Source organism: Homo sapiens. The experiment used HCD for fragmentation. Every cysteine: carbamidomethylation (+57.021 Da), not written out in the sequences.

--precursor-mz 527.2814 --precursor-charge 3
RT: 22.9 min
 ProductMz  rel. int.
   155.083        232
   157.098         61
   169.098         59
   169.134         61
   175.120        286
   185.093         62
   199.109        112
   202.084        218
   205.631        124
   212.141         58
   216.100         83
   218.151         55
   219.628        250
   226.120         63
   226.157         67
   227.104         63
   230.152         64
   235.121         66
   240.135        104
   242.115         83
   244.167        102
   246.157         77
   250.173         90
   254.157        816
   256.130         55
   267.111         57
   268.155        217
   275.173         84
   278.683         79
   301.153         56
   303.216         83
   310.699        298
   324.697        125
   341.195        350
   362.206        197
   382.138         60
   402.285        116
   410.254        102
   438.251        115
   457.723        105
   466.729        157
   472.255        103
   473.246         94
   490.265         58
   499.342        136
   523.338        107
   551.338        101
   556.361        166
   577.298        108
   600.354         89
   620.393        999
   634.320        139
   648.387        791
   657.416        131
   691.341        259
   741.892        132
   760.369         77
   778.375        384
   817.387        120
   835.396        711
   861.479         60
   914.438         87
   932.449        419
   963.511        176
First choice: PSRPPLPGSGGSQSGAK
Reliability: 0.99
Alternatives: none in contention
Formula: C66H110N22O23
Precursor error: +6.9 ppm
Protein match: Protein phosphatase methylesterase 1 (PPME1, Q9Y570)
Residues: 14-30
Organism: Homo sapiens
Neutral mass: 1578.822 Da
Ion assignments: 620.393 = a(6), 648.387 = b(6), 835.396 = y(10), 932.449 = y(11), 778.375 = y(9), 341.195 = b(3), 691.341 = y(8), 219.628 = b(4)^2, 155.083 = internal PG, 202.084 = internal GSG, 268.155 = b(5)^2, 362.206 = y(4), 466.729 = y(11)^2, 634.320 = y(7), 741.892 = y(16)^2, 324.697 = b(6)^2, 817.387 = y(10)-H2O, 438.251 = b(4), 577.298 = y(6), 457.723 = y(11)-H2O^2, 472.255 = y(5)-H2O, 410.254 = a(4), 914.438 = y(11)-H2O, 275.173 = y(3), 242.115 = internal PGS, 216.100 = internal SQ, 760.369 = y(9)-H2O, 185.093 = b(2), 157.098 = a(2), 490.265 = y(5), 218.151 = y(2)